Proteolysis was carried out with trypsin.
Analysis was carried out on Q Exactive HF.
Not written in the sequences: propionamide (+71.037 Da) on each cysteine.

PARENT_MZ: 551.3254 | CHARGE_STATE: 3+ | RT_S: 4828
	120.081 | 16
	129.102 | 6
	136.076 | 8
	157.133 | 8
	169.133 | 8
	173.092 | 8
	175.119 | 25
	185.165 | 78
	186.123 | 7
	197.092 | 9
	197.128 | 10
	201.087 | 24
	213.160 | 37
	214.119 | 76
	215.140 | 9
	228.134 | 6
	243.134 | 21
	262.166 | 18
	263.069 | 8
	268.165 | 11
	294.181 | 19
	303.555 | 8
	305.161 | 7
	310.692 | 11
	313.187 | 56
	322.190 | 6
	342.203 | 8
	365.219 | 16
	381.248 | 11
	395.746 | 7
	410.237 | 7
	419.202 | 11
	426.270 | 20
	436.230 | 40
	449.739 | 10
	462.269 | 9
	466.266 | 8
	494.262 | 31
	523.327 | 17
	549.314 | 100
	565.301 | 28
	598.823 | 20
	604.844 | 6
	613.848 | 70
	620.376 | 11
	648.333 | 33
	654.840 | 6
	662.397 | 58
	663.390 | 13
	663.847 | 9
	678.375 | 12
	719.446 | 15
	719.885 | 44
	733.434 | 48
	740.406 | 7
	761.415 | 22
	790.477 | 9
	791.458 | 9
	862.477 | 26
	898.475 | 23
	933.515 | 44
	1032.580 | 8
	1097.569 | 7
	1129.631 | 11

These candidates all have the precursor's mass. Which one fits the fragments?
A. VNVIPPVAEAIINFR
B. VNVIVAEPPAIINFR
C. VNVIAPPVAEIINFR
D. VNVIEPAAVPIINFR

It's A: VNVIPPVAEAIINFR. A count of matched b and y ions gives 18 for A, 10 for B, 11 for C and 9 for D.

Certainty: good
Assigned peaks: 549.314 -> y4, 214.119 -> b2, 613.848 -> y11²⁺, 662.397 -> y5, 313.187 -> b3, 733.434 -> y6, 933.515 -> y8, 436.230 -> y3, 494.262 -> internal PPVAE, 565.301 -> internal PPVAEA, 862.477 -> y7, 175.119 -> y1, 201.087 -> internal AE, 426.270 -> b4, 294.181 -> internal PPV, 523.327 -> b5, 365.219 -> internal PPVA, 120.081 -> F immonium, 719.446 -> b7, 268.165 -> internal PVA, 419.202 -> y3-NH3, 1129.631 -> y10, 620.376 -> b6, 197.128 -> internal PV, 197.092 -> b2-NH3, 790.477 -> b8, 173.092 -> internal AE-CO, 1032.580 -> y9, 169.133 -> internal PV-CO, 186.123 -> a2, 305.161 -> y2-NH3, 604.844 -> y11-H2O²⁺, 228.134 -> internal IN, 322.190 -> y2
Apparently also in the isolation window: LVLEVAQHLGESTVR/3 at m/z 550.98, with 213.160 -> b2, 462.269 -> y4, 648.333 -> y6, 761.415 -> y7, 898.475 -> y8, 1097.569 -> y10